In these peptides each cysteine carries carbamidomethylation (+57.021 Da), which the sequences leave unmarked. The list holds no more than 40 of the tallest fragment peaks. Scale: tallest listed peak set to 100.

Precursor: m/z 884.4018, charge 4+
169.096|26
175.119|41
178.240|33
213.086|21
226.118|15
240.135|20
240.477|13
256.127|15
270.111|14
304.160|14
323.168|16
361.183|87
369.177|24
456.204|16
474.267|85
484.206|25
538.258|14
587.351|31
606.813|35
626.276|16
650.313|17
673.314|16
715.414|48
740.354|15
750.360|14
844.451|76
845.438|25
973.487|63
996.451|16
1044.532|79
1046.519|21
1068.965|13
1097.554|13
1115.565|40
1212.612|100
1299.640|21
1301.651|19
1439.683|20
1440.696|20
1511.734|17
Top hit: VDGPDVALKDSDQVAQS(+79.97)DGEESPAAEEQLLGER - weak; else VDGPDVALKDSDQVAQSDGEES(+79.97)PAAEEQLLGER - very weak; else VDGPDVALKDS(+79.97)DQVAQSDGEESPAAEEQLLGER - very weak
Protein match: Protein transport protein Sec31A (Sec31a, Q3UPL0)
Protein positions: 510-542
Observed mass: 3533.578 Da
Fragment ions under the best match: [(1212.612, "y11"), (361.183, "y3"), (474.267, "y4"), (1044.532, "y9"), (844.451, "y7"), (973.487, "y8"), (715.414, "y6"), (175.119, "y1"), (1115.565, "y10"), (606.813, "y11(2+)"), (587.351, "y5"), (169.096, "internal-PA"), (484.206, "b5"), (369.177, "b4"), (213.086, "internal-PD"), (1299.640, "y12"), (1440.696, "b14 isotope"), (1439.683, "b14"), (240.135, "internal-PAA"), (626.276, "internal-PAAEEQ"), (256.127, "internal-SPA"), (304.160, "y2"), (1097.554, "b11")]

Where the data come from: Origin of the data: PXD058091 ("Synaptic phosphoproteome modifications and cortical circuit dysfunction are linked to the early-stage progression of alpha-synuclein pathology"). The origin of the sample is Mus musculus. Conditions of this sample: strain: C57; material: sensorimotor cortex homogenate; treatment: alpha-synuclein preformed fibrils; time: 3 months post-injection; extract: phosphopeptide enrichment (PolyMAC). The protease here was trypsin. The measurements used Orbitrap Fusion Lumos as the mass spectrometer and HCD for fragmentation.